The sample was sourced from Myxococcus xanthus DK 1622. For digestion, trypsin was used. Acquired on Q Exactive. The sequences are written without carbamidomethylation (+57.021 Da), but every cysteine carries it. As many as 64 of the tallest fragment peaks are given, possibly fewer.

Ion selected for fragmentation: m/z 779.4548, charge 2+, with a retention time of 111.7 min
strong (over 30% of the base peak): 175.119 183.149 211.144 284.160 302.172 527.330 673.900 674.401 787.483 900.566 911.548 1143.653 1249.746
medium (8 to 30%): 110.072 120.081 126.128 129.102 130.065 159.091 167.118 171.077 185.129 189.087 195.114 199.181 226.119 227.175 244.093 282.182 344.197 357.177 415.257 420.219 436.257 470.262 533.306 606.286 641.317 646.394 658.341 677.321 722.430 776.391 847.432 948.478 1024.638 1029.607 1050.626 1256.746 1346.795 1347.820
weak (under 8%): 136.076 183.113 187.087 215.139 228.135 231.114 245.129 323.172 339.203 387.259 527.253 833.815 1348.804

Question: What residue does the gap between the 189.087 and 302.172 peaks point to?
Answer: The observed gap, 113.085, agrees with the residue mass of leucine or isoleucine (L/I), 113.084.

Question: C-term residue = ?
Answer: Arginine (R)

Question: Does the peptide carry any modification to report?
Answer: Nope.

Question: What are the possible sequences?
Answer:
1. STLINEILFPALAR (confidence 99%)

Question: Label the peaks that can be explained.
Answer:
175.119: y1
527.330: y5
674.401: y6
787.483: y7
900.566: y8
1029.607: y9
1143.653: y10
1256.746: y11
189.087: b2
302.172: b3
415.257: b4
658.341: b6
171.077: b2-H2O
284.160: b3-H2O
641.317: b6-NH3
387.259: a4
185.129: int. AL
199.181: int. LI-CO
215.139: int. TL
227.175: int. LI
228.135: int. IN
244.093: int. NE
245.129: int. FP
282.182: int. PAL
357.177: int. INE
470.262: int. LINE
120.081: immonium F

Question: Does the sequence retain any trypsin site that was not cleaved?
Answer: Zero missed sites.